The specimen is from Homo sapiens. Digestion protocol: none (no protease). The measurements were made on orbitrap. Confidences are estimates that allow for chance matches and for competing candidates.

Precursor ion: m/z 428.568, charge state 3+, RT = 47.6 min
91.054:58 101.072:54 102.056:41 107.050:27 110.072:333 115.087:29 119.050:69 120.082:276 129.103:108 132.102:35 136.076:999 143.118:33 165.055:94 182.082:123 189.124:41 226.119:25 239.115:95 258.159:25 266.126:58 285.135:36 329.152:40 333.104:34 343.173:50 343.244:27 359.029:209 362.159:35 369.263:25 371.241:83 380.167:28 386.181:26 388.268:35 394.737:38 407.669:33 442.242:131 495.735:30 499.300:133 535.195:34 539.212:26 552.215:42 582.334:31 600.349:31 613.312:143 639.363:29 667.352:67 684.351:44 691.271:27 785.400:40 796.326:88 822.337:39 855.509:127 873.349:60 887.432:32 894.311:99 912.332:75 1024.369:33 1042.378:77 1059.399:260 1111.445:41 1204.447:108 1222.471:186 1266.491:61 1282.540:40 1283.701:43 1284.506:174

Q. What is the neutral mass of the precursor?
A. 1282.682 Da. Working: subtract the proton mass 1.00728 from the m/z, then multiply by 3.

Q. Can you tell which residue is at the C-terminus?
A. That is tyrosine (Y).

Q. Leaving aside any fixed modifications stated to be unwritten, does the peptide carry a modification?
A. No reportable modification.

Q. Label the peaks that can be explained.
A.
- 182.082: y1 +Y
- 613.312: y4 +FRQ
- 684.351: y5 +A
- 785.400: y6 +T
- 258.159: b2 +RT
- 371.241: b3 +I
- 499.300: b4 +Q
- 600.349: b5 +T
- 582.334: b5-H2O
- 343.244: a3
- 101.072: Q immonium
- 120.082: F immonium
- 136.076: Y immonium

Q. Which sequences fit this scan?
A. RTIQTAFRQY
Probability: 99%

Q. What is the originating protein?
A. IQ motif and SEC7 domain-containing protein 2 (IQSEC2, Q5JU85), residues 352 to 361; the same sequence is also encoded elsewhere (other genes: 1).

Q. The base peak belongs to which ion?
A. m/z 136.076 represents Y immonium, namely the immonium ion of tyrosine.